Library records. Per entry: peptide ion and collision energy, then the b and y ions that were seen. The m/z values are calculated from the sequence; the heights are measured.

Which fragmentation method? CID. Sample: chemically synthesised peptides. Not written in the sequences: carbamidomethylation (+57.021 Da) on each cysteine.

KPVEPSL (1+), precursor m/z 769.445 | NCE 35
219.134=44 (y2+), 226.155=59 (b2+),
316.187=309 (y3+), 325.223=103 (b3+),
445.229=191 (y4+), 454.266=1000 (b4+),
544.298=44 (y5+), 551.319=103 (b5+),
638.351=206 (b6+), 641.350=471 (y6+)

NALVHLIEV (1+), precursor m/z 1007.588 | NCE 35
398.240=30 (b4+), 535.299=190 (b5+),
610.356=230 (y5+), 648.383=650 (b6+),
709.424=50 (y6+), 761.467=1000 (b7+),
822.508=30 (y7+), 890.509=820 (b8+),
893.545=20 (y8+)

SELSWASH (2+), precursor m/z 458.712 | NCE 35
156.077=20 (y1+), 217.082=570 (b2+),
243.109=50 (y2+), 314.146=110 (y3+),
330.166=200 (b3+), 350.674=90 (y6++),
415.196=20 (y7++), 417.198=100 (b4+),
500.225=210 (y4+), 587.257=530 (y5+),
603.277=30 (b5+), 674.314=30 (b6+),
700.341=1000 (y6+)

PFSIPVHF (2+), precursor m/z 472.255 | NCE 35
166.086=40 (y1+), 245.128=450 (b2+),
303.145=200 (y2+), 306.679=10 (y5++),
332.160=150 (b3+), 389.716=780 (b7++),
402.214=30 (y3+), 423.729=30 (y7++),
445.245=190 (b4+), 499.266=630 (y4+),
612.350=110 (y5+), 641.366=80 (b6+),
699.382=1000 (y6+), 778.425=40 (b7+),
846.451=120 (y7+)

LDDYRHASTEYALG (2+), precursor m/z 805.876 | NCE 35
594.768=60 (b10++), 634.307=20 (y11++),
663.310=20 (b5+), 676.299=260 (b11++),
691.820=40 (y12++), 711.818=1000 (b12++),
768.360=540 (b13++), 871.406=50 (b7+),
958.438=20 (b8+), 1059.485=10 (b9+),
1188.528=40 (b10+)

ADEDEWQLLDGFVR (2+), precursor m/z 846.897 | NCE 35
274.187=110 (y2+), 316.114=40 (b3+),
421.256=80 (y3+), 431.141=60 (b4+),
478.277=530 (y4+), 560.183=150 (b5+),
593.304=1000 (y5+), 631.830=10 (y10++),
689.344=30 (y11++), 706.388=750 (y6+),
746.263=300 (b6+), 753.865=50 (y12++),
811.378=40 (y13++), 819.472=700 (y7+),
874.321=190 (b7+), 947.531=560 (y8+),
987.405=470 (b8+), 1100.490=510 (b9+),
1133.610=470 (y9+), 1215.516=320 (b10+),
1262.653=90 (y10+), 1272.538=60 (b11+),
1377.680=60 (y11+), 1419.606=190 (b12+),
1518.675=170 (b13+)

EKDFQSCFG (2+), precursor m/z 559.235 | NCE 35
223.108=270 (y2+), 258.145=40 (b2+),
260.624=10 (b4++), 368.169=20 (b6++),
373.172=60 (b3+), 383.138=260 (y3+),
448.184=50 (b7++), 470.170=1000 (y4+),
494.713=70 (y8++), 520.240=120 (b4+),
521.719=520 (b8++), 598.229=180 (y5+),
648.299=400 (b5+), 735.331=80 (b6+),
745.297=80 (y6+), 860.324=380 (y7+),
895.361=250 (b7+)

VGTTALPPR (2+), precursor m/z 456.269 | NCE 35
157.097=20 (b2+), 175.119=60 (y1+),
241.658=10 (y4++), 258.145=30 (b3+),
272.172=20 (y2+), 327.700=40 (y6++),
359.193=60 (b4+), 369.224=1000 (y3+),
378.224=70 (y7++), 406.735=10 (y8++),
430.230=200 (b5+), 482.309=380 (y4+),
543.314=420 (b6+), 553.346=140 (y5+),
640.366=20 (b7+), 654.393=90 (y6+),
737.419=20 (b8+), 755.441=20 (y7+),
812.462=20 (y8+)

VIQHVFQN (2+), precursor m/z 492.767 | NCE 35
213.160=150 (b2+), 261.119=180 (y2+),
341.218=50 (b3+), 362.711=150 (b6++),
386.690=40 (y6++), 408.188=210 (y3+),
426.740=1000 (b7++), 443.233=180 (y7++),
478.277=130 (b4+), 507.256=30 (y4+),
577.346=300 (b5+), 644.315=50 (y5+),
724.414=610 (b6+), 772.374=230 (y6+),
852.473=800 (b7+)